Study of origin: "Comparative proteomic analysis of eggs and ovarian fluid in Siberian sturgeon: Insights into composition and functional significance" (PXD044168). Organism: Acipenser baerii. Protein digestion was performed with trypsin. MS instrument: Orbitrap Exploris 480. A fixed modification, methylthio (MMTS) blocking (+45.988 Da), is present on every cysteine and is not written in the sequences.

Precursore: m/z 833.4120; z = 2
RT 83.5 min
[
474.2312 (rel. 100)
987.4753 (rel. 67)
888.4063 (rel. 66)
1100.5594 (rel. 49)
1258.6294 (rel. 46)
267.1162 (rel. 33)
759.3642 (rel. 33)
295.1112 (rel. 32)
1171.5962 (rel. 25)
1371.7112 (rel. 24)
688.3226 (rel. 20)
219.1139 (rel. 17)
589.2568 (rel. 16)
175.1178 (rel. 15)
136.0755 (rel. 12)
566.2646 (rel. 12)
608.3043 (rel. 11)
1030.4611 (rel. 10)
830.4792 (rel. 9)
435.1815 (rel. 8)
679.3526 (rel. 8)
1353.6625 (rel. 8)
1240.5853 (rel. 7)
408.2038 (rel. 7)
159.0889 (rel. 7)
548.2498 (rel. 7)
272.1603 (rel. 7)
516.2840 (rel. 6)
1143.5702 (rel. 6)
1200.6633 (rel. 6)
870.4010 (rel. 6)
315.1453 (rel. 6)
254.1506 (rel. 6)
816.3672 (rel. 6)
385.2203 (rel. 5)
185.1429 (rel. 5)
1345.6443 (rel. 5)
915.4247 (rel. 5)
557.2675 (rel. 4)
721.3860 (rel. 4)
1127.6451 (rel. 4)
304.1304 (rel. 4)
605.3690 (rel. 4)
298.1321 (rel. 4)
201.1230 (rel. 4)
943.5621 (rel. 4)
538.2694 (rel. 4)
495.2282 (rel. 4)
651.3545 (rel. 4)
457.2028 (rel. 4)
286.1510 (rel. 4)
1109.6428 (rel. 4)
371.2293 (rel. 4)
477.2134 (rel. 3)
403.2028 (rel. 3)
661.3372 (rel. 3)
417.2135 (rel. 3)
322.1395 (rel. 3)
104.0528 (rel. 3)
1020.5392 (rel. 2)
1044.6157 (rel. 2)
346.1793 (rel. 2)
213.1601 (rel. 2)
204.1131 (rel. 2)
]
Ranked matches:
  YMLSALVEAVDPSDR: secure, 99%
PTMs: none | Chemical formula: C72H116N18O25S | Bonds covered: 11 of 14 | Observed mass: 1664.809 Da
Peak annotations: 175.12 [y1 +R] | 474.23 [y4 +PSD] | 589.26 [y5 +D] | 688.32 [y6 +V] | 759.36 [y7 +A] | 888.41 [y8 +E] | 987.48 [y9 +V] | 1100.56 [y10 +L] | 1171.60 [y11 +A] | 1258.63 [y12 +S] | 1371.71 [y13 +L] | 295.11 [b2 +YM] | 495.23 [b4 +LS] | 566.26 [b5 +A] | 679.35 [b6 +L] | 457.20 [y4-17] | 870.40 [y8-18] | 477.21 [b4-18] | 548.25 [b5-18] | 661.34 [b6-18] | 267.12 [a2] | 538.27 [a5] | 651.35 [a6] | 201.12 [internal LS] | 213.16 [internal LV] | 254.15 [internal LSA-18] | 272.16 [internal LSA] | 371.23 [internal SALV] | 403.20 [internal MLSA] | 104.05 [Imm-M] | 136.08 [Imm-Y]
Probable co-eluting peptide: WQICADAILPSNYK (2+), giving 315.15 [b2] | 608.30 [y5] | 721.39 [y6] | 1020.54 [y9] | 1353.66 [y12]